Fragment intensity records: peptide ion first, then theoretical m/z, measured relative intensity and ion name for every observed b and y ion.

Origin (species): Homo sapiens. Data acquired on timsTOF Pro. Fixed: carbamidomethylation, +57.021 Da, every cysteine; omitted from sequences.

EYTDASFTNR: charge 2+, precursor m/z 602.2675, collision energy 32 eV
289.162 41 y2
293.113 16 b2
390.210 27 y3
394.161 18 b3
537.278 43 y4
580.225 20 b5
624.310 100 y5
667.257 10 b6
695.347 41 y6
810.374 75 y7
911.422 79 y8
1074.485 14 y9

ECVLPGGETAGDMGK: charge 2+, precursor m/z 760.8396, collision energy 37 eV
290.081 60 b2
389.149 62 b3
502.233 50 b4
507.223 43 y5
578.260 67 y6
599.286 33 b5
808.351 57 y8
842.371 21 b8
865.372 58 y9
922.393 32 y10
1014.456 31 b10
1019.446 100 y11
1132.530 54 y12
1186.505 20 b12
1231.599 44 y13

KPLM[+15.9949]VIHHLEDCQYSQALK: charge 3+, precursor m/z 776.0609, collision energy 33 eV
260.197 52 y2
339.239 14 b3
459.293 6 y4
486.274 52 b4
486.776 57 b8^2
543.318 45 b9^2
665.353 7 b11^2
709.388 64 y6
746.348 39 y12^2
809.397 54 b13^2
835.486 48 b7
1033.993 100 b17^2
1051.014 48 y17^2
1099.540 61 y18^2

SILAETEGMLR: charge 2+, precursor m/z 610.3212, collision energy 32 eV
201.123 10 b2
288.203 4 y2
314.207 14 b3
385.245 5 b4
419.243 4 y3
476.265 23 y4
514.287 9 b5
605.308 19 y5
615.335 4 b6
706.355 42 y6
801.399 4 b8
835.398 67 y7
906.435 100 y8
1019.519 42 y9

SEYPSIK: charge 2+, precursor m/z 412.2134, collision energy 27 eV
260.197 49 y2
347.229 32 y3
380.145 41 b3
444.282 92 y4
607.345 100 y5
736.388 12 y6

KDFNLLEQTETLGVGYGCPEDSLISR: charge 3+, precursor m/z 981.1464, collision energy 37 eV
575.351 26 y5
618.325 81 b5
690.378 25 y6
745.380 100 b13^2
755.354 83 y14^2
794.914 21 b14^2
811.896 21 y15^2
916.473 43 y8
1076.504 38 y9
1133.526 8 y10
1489.753 53 b13

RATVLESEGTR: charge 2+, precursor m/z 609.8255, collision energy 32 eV
333.188 100 y3
549.263 40 y5
670.388 48 b6
678.305 56 y6
791.389 39 y7
886.463 40 b8
890.458 39 y8
1062.543 54 y10

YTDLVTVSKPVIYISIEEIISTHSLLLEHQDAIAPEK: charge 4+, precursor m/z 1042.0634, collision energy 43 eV
373.208 84 y3
557.329 68 y5
592.298 55 b5
693.345 63 b6
944.992 77 y17^2
1001.534 100 y18^2
1122.597 51 y20^2
1187.118 49 y21^2
1301.704 81 b23^2
1316.746 60 b12